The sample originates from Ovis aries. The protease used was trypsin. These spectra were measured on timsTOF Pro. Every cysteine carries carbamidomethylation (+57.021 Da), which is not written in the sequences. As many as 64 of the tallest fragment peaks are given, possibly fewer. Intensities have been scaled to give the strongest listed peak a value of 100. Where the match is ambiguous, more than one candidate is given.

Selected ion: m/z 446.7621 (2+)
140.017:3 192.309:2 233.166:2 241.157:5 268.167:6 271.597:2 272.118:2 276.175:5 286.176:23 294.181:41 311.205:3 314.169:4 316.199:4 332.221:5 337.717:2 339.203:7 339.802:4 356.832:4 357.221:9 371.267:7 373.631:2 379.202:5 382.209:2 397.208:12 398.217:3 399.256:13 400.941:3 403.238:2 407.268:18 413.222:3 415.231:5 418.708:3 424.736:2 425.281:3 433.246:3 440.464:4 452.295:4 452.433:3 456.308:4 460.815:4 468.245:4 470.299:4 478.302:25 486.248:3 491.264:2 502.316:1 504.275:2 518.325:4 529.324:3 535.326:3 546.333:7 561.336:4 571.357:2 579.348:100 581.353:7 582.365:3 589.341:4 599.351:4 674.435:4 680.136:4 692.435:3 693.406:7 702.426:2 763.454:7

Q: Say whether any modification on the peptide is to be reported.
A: Yes. Modification entry: acetylation on the N-terminus.

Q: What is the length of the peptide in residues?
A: Number of residues: 8.

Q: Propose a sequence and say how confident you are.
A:
* (ac)-SALTALFK, probability 0.99

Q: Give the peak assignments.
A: a3 (286.18); y2 (294.18); b3 (314.17); y6-H2O++ (337.72); b4-H2O (397.21); y3 (407.27); int. TALF (433.25); b5-H2O (468.25); y4 (478.30); b5 (486.25); y5-H2O (561.34); y5 (579.35); b6 (599.35); y6-H2O (674.44); y6 (692.44)

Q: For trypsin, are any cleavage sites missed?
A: There are none.

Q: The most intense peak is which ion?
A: m/z 579.348 = y5; the last 5 residues (TALFK), charge 1+.

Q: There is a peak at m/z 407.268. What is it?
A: m/z 407.268 corresponds to y3, i.e. the last 3 residues (LFK), charge 1+.